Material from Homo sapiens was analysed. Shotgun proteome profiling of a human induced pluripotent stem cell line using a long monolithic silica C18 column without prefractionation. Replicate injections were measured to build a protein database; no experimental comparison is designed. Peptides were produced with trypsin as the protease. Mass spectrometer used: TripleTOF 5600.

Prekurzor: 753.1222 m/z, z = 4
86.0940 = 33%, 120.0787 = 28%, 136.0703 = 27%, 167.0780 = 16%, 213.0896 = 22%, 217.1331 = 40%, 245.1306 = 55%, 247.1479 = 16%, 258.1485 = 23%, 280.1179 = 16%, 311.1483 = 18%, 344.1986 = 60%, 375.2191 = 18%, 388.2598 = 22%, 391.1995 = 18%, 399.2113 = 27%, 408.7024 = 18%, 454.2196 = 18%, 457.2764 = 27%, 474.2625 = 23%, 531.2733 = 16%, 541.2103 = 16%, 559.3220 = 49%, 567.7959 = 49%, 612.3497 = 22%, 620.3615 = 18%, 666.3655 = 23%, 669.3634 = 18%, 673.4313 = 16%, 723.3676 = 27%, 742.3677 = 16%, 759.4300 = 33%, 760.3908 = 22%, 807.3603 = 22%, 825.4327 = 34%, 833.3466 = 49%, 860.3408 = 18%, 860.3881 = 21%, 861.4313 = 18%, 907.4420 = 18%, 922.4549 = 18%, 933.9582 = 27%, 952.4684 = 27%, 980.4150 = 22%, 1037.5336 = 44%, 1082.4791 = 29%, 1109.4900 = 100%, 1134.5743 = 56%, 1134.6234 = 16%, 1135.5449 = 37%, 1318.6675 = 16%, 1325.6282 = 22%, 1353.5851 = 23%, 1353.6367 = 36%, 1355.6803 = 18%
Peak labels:
| m/z | ion |
|---|---|
| 388.2598 | y3 |
| 559.3220 | y5 |
| 759.4300 | y7 |
| 1037.5336 | y9 |
| 1134.5743 | y10 |
| 567.7959 | y10²⁺ |
| 1353.6367 | y23²⁺ |
| 1109.4900 | b9 |
| 1353.5851 | b11 |
| 258.1485 | y2-NH3 |
| 344.1986 | internal-PFV |
| 86.0940 | immonium L/I |
| 120.0787 | immonium F |
Peptide matches:
#1 FRPNTGC[+57.0215]FEPFVLYFPDYSIGNLQK: 0.90
Modifications: carbamidomethylation on C7
Chemical formula: C142H201N33O38S
Monoisotopic mass: 3008.4531 Da
Intensity explained: 36%
Bonds covered: 8 of 24
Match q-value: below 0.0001
Protein match: Origin recognition complex subunit 5 (ORC5, O43913)
Protein's organism: Homo sapiens
Neutral mass: 3008.460 Da